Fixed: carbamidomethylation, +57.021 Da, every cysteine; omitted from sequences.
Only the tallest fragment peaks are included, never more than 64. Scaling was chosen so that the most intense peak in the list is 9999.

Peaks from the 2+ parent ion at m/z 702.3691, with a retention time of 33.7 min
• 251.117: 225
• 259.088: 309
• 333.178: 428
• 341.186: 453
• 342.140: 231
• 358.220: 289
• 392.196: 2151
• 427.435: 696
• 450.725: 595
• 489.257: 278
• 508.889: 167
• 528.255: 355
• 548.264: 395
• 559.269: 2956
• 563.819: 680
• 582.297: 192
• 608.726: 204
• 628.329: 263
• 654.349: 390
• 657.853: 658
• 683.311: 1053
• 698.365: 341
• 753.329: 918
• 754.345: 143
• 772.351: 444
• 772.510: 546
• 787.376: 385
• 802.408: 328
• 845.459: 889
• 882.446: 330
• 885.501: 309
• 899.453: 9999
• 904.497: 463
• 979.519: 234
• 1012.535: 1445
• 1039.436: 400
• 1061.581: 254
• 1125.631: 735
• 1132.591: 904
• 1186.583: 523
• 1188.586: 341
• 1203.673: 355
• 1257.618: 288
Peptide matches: {"FMLIPKDPEDAK": "99%"}
Intensity explained: 60%
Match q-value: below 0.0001
Identified fragments: {"y3": 333.178, "y5": 559.269, "y7": 802.408, "y8": 899.453, "y9": 1012.535, "y10": 1125.631, "b3": 392.196, "b7": 845.459, "b10": 1186.583, "b11": 1257.618, "a2": 251.117}

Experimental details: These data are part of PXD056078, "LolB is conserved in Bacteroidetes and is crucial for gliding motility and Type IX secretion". Sampled organism(s): Flavobacterium johnsoniae. The digestion used trypsin. Instrument | timsTOF Pro.